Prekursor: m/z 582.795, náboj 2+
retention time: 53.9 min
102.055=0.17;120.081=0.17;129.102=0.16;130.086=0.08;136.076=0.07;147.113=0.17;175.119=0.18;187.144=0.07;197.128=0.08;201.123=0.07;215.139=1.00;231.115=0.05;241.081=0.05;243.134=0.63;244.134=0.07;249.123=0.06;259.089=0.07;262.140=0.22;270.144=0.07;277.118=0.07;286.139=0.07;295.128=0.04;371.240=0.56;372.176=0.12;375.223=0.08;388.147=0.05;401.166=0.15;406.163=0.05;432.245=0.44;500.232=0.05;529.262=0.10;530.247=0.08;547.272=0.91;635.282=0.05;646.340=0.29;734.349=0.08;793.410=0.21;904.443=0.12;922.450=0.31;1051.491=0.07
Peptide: LEEFVN(+0.98)GLDK
Estimated probability: 99%
Mods: deamidation on N6 | Chemical formula: C52H81N11O19 | Theoretical neutral mass: 1163.5710 Da | Intensity explained: 79% | Bonds covered: 9 of 9 | Protein match: Regulation of nuclear pre-mRNA domain-containing protein 2 (RPRD2, Q5VT52) | Organism: Homo sapiens | Measured neutral mass: 1163.575 Da | Order not fixed by the main ion series: none
Identified fragments: 215.14 is a2, 547.27 is y5, 243.13 is b2, 432.25 is y4, 922.45 is y8, 646.34 is y6, 262.14 is y2, 793.41 is y7, 120.08 is F immonium, 147.11 is y1, 102.06 is E immonium, 129.10 is y1-H2O, 401.17 is internal N(+0.98)GLD, 904.44 is y8-H2O, 372.18 is b3, 529.26 is y5-H2O, 130.09 is y1-NH3, 375.22 is y3, 530.25 is y5-NH3, 1051.49 is y9, 277.12 is internal EF, 286.14 is internal N(+0.98)GL, 249.12 is internal EF-CO, 388.15 is internal EEF-H2O, 406.16 is internal EEF

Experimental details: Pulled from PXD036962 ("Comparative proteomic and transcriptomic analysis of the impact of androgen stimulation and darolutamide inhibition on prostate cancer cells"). Organism: Homo sapiens. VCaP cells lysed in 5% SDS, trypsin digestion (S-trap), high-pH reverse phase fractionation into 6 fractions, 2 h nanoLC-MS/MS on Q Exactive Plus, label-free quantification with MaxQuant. Sample conditions: strain: VCaP; material: prostate cancer cell line. Digestion protease: trypsin. Fragmentation by HCD; spectra measured on Q Exactive Plus.